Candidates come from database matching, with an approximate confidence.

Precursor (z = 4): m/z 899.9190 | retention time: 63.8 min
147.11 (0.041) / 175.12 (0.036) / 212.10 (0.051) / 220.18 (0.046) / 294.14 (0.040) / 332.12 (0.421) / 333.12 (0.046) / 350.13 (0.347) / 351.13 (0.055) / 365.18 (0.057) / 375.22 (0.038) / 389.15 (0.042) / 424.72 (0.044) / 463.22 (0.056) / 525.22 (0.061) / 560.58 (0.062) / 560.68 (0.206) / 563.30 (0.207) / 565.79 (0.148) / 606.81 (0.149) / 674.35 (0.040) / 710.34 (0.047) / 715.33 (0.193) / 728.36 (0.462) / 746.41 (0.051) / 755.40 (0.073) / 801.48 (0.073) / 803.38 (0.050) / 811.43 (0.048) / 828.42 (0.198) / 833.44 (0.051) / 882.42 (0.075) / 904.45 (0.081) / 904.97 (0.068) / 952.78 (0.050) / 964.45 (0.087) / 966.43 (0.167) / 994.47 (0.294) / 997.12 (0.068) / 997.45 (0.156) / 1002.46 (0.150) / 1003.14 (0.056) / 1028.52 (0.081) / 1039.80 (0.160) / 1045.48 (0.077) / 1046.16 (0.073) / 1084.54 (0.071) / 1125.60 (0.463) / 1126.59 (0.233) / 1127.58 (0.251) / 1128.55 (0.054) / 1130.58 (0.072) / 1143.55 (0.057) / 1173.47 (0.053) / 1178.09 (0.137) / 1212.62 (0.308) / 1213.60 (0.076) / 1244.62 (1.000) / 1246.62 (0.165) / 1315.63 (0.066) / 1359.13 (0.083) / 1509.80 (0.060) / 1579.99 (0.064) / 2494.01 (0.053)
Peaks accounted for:
147.11: y1 +K
715.33: y6
828.42: y7 +L
1028.52: y9 +SI
1125.60: y10 +P
563.30: y10(2+)
1212.62: y11 +S
606.81: y11(2+)
1509.80: y14 +PSI
755.40: y14(2+)
904.45: y17(2+) +PNS
1127.58: y22(2+)
1178.09: y23(2+) +T
350.13: b3 +DSF
463.22: b4 +I
332.12: b3-18
Assignment: DSFIENSSSNC(cam)TSGSSKPNSPSISPSILSNTEHK with an M+1 precursor (high, 85%); else DSFIENSSSN(deam)C(cam)TSGSSKPNSPSISPSILSNTEHK (very low, 5%)
Molecular formula: C147H235N43O60S; Matched intensity: 37%; Protein: Ataxin-2 (ATXN2, Q99700); Species: Homo sapiens; Residues the ladder does not order: D1-F3, E5-C11, S13-K17, P18-S20, P21-I23, S26-I27, S29-H33

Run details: Material from Homo sapiens was analysed. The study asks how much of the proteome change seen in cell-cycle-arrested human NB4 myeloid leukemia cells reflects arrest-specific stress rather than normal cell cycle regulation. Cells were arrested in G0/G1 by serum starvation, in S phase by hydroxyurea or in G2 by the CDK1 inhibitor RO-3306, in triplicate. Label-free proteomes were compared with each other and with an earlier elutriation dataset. Conditions of this sample: strain: NB4; material: cells; medium: RPMI-1640; method: label-free nanoLC-MS/MS, Q Exactive, Top10 HCD. The sample was digested using trypsin. Ion dissociation was performed by HCD.